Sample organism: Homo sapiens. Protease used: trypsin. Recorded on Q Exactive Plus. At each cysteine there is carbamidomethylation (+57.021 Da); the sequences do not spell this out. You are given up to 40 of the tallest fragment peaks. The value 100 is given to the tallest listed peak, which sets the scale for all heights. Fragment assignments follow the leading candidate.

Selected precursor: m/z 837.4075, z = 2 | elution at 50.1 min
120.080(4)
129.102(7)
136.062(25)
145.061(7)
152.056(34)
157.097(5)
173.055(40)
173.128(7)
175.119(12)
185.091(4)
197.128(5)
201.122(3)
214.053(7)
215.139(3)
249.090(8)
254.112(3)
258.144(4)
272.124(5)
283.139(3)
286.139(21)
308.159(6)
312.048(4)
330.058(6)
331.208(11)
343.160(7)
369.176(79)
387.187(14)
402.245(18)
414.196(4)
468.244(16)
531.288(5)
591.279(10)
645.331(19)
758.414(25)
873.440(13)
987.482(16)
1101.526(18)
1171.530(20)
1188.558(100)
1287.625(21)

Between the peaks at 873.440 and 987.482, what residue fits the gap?
Measured gap 114.042 versus residue mass 114.043: a match to asparagine (N).

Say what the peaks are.
y1 at 175.12 | y3 at 331.21 | y4 at 402.25 | y5 at 531.29 | y6 at 645.33 | y7 at 758.41 | y8 at 873.44 | y9 at 987.48 | y10 at 1101.53 | y11 at 1188.56 | y12 at 1287.63 | b1 at 173.06 | b2 at 286.14 | b3 at 387.19 | y11-17 at 1171.53 | b3-18 at 369.18 | b4-18 at 468.24 | a1 at 145.06 | a2 at 258.14 | int GV-28 at 129.10 | int GV at 157.10 | int TV-28 at 173.13 | int LT-18 at 197.13 | int TV at 201.12 | int LT at 215.14 | int NDI at 343.16

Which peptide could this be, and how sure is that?
[+43.0058]-ELTVSNNDINEAGVR (probable, 90%)

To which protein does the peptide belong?
Ribonuclease inhibitor (RNH1, P13489), residues 174 to 188.

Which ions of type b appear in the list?
b1, b2 and b3.